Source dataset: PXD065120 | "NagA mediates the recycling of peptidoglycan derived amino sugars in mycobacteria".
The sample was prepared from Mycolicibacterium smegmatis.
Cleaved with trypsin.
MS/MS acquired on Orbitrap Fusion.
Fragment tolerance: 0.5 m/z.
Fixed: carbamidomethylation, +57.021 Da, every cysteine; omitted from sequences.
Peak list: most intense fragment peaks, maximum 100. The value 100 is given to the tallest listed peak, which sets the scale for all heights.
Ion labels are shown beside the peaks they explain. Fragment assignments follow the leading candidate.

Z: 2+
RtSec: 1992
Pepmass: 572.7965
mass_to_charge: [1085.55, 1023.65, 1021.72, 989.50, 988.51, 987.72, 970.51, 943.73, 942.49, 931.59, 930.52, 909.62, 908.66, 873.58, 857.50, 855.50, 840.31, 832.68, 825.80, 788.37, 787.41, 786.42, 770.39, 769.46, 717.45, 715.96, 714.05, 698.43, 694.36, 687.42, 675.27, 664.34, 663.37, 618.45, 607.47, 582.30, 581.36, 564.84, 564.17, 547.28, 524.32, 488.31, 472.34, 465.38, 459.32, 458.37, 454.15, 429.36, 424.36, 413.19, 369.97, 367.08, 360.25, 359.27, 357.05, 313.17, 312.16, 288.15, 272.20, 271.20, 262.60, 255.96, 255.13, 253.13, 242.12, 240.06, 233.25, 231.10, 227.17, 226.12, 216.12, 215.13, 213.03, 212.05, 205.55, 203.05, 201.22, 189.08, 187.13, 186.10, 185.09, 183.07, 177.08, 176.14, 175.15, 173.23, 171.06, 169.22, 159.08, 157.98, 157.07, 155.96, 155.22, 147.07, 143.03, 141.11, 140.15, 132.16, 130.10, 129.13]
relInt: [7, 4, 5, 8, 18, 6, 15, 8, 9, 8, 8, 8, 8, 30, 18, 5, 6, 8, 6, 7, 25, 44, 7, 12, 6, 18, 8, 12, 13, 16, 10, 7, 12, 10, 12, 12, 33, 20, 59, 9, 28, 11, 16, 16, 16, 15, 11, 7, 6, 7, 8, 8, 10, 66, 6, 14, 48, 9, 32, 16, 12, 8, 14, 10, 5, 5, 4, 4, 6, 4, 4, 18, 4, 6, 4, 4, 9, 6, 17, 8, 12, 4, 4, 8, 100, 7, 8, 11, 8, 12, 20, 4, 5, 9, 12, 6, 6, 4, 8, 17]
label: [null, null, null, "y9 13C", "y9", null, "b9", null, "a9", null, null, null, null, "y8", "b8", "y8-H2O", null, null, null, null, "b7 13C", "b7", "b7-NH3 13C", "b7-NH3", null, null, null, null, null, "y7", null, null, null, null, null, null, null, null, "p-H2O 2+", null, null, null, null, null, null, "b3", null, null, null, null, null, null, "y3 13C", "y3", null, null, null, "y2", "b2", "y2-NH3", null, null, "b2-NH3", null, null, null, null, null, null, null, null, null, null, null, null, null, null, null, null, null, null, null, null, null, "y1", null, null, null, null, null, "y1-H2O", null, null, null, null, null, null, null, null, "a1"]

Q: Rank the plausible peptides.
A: RDWAAADAIR 99%